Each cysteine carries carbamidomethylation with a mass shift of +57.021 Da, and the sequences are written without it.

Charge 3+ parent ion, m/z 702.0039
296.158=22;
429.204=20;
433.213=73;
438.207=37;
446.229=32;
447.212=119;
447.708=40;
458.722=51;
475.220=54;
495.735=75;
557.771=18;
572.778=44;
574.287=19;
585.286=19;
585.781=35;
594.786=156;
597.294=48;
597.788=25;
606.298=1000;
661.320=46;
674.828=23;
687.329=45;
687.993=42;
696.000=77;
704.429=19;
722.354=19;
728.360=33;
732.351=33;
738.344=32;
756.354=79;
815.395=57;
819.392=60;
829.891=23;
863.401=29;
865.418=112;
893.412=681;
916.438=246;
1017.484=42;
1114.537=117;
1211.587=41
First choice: no confident match
Precursor neutral mass: 2102.990 Da

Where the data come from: Recorded for this sample: organism: Macaca fascicularis; material: sperm. Proteins were digested with trypsin. Instrument | timsTOF Pro.